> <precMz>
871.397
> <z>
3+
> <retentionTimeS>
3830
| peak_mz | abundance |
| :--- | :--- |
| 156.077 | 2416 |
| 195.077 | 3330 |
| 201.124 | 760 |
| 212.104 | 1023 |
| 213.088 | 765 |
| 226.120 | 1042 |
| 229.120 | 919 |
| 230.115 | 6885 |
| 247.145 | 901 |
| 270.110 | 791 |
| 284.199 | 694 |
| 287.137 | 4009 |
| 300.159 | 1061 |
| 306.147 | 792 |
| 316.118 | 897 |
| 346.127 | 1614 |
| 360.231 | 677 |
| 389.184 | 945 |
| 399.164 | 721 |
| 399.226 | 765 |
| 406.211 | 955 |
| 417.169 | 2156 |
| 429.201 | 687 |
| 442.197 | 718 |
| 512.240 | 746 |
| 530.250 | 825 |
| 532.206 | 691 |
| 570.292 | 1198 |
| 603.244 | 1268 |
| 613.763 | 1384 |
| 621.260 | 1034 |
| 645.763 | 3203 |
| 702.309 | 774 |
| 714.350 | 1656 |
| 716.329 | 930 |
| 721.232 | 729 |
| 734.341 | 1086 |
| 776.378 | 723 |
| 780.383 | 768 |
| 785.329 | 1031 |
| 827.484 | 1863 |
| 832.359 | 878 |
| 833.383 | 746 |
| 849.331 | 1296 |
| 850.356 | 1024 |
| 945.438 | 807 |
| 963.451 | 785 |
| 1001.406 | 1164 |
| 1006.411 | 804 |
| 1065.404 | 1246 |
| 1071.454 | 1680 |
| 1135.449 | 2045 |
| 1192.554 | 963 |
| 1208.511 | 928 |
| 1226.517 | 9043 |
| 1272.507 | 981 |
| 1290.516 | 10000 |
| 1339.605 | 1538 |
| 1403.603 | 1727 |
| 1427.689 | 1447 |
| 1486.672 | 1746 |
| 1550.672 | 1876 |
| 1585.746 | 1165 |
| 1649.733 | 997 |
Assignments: y(1)+ +H (156.077), y(5)+ (721.232), y(6)+ +K (849.331), y(8)+ +TD (1065.404), y(10)+ +PQ (1290.516), y(10)++ (645.763), y(11)+ +L (1403.603), y(11)++ (702.309), y(12)+ +F (1550.672), y(13)+ +V (1649.733), b(2)+ +TQ (230.115), b(3)+ +G (287.137), b(8)+ (850.356), b(9)+ +I (963.451), y(6)-CH4SO+ (785.329), y(8)-CH4SO+ (1001.406), y(10)-CH4SO+ (1226.517), y(10)-H2O+ (1272.507), y(10)-CH4SO++ (613.763), y(11)-CH4SO+ (1339.605), y(12)-CH4SO+ (1486.672), y(13)-CH4SO+ (1585.746), b(2)-H2O+ (212.104), b(2)-NH3+ (213.088), b(3)-NH3+ (270.110), b(8)-H2O+ (832.359), b(9)-H2O+ (945.438), b(11)-NH3+ (1192.554), internal-PQ (226.120), internal-VF (247.145), internal-AIV (284.199), internal-DAI (300.159), internal-GFT (306.147), internal-EDA (316.118), internal-TED (346.127), internal-IVF (360.231), internal-DAIV (399.226), internal-EDAI (429.201), internal-PQTD (442.197), internal-PQTDK (570.292)
Proposed peptide: TQGFTEDAIVFLPQTDKC(+57.02)M(+15.99)EEH (very strong)
Mods: carbamidomethylation on C18 and oxidation on M19
Calculated mass: 2611.1571 Da
Explained intensity: 71%
Bond coverage: 11 of 21
Protein: Prostaglandin-H2 D-isomerase (PTGDS, A0A6J2EY39)
Protein positions: 169-190
Taxon: Zalophus californianus

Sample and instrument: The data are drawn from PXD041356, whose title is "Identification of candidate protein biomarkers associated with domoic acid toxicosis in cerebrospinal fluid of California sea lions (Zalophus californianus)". The sample was taken from Zalophus californianus. The sample: material: cerebrospinal fluid; setting: stranded animals in rehabilitation, collected post-mortem. Proteolysis was carried out with trypsin. Tandem mass spectra were obtained on Orbitrap Fusion Lumos.